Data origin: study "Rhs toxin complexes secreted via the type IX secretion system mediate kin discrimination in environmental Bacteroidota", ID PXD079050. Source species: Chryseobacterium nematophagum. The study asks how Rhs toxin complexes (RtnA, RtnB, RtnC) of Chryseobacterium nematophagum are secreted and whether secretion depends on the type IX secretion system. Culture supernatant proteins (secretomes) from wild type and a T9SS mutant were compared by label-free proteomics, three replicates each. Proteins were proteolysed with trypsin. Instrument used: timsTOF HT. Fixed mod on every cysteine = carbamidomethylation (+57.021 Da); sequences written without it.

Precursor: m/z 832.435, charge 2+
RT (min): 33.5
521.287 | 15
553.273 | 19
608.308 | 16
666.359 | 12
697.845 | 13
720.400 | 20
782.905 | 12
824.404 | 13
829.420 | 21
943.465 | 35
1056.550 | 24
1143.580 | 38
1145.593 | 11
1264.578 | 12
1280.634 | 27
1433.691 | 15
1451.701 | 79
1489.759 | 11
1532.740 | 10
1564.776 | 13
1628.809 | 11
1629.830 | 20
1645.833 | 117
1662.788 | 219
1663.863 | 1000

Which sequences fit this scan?
1. VIGNHSINYLGGYTR (0.99)

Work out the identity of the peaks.
553.273 = y5+ | 666.359 = y6+ | 829.420 = y7+ | 943.465 = y8+ | 1056.550 = y9+ | 1143.580 = y10+ | 1280.634 = y11+ | 697.845 = y12++ | 1451.701 = y13+ | 1564.776 = y14+ | 782.905 = y14++ | 521.287 = b5+ | 608.308 = b6+ | 1489.759 = b14+ | 1433.691 = y13-H2O+ | 1663.863 = parent+

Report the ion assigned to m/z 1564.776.
The m/z 1564.776 peak is y14+, meaning the last 14 residues (IGNHSINYLGGYTR), charge 1+.

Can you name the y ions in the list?
y5, y6, y7, y8, y9, y10, y11, y12, y13 and y14.